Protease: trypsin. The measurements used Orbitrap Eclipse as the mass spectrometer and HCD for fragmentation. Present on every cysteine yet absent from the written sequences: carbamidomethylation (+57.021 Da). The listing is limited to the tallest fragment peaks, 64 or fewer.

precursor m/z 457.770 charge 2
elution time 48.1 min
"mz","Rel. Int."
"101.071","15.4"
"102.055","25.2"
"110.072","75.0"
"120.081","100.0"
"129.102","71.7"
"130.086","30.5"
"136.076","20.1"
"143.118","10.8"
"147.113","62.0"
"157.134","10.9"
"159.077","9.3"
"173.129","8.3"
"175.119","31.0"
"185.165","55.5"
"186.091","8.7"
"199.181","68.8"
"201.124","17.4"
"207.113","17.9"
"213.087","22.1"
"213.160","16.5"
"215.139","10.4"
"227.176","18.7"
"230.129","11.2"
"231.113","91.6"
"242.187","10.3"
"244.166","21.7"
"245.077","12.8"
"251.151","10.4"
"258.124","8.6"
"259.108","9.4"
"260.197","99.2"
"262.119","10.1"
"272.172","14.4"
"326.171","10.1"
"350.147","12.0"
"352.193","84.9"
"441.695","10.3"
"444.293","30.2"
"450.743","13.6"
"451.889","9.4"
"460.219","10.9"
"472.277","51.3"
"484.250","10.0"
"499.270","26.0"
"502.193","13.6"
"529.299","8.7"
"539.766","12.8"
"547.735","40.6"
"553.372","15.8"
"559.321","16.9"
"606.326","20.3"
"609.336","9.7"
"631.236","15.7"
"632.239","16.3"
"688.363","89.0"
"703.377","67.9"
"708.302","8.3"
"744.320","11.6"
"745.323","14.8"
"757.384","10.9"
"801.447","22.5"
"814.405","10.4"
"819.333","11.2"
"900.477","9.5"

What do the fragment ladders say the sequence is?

The precursor, m/z 457.770 with charge state 2+, has neutral mass 913.525 Da.

y series, C-terminal residue first, counted from water plus a proton (19.018):
y1 175.119: +156.101 = R
y ion 444.293: +269.174 = a mass that would fit L/I + R
y ion 559.321: +115.028 = D
y ion 688.363: +129.042 = E
y ion 801.447: +113.084 = L/I
The whole peptide (MH+) lies 113.09 above the last y ion, matching L/I

Sequence with mass gaps: LLED<gap 269.174>R. L stands for leucine or isoleucine, which have the same mass.

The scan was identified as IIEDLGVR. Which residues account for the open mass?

Gap 269.174 -> LGV (269.174)
The peptide's calculated mass is 913.523 Da.

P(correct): 99%
What each peak is:
ion	m/z
y1	175.119
y4	444.293
y5	559.321
y6	688.363
y7	801.447
b2	227.176
a2	199.181
imm E	102.055